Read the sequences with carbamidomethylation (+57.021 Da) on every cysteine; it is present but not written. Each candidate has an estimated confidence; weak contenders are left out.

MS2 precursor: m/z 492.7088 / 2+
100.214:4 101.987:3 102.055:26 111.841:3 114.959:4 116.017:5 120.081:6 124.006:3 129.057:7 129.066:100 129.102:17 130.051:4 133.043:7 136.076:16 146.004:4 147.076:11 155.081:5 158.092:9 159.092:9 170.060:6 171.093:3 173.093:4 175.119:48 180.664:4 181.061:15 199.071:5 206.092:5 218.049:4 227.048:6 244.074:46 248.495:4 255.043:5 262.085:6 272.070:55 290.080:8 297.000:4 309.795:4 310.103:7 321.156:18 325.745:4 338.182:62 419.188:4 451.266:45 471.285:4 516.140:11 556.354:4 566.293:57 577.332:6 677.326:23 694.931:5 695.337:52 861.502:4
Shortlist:
1. ECEDIYR [0.99]
Chemical formula: C40H61N11O16S
Precursor mass error: +1.2 ppm
Share of listed intensity explained: 57%
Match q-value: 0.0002
Peak labels: 102.06: a1, 133.04: C(cam) immonium, 136.08: Y immonium, 158.09: y1-NH3, 175.12: y1, 262.09: a2, 272.07: b2-H2O, 290.08: b2, 321.16: y2-NH3, 338.18: y2, 451.27: y3, 516.14: b4-H2O, 566.29: y4, 677.33: y5-H2O, 695.34: y5

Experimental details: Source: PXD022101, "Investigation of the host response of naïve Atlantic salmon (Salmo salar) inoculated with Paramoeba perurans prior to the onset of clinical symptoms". The sample originates from Salmo salar. Conditions of this sample: material: blood serum. For digestion, trypsin was used. Acquisition details: instrument Q Exactive, fragmentation HCD.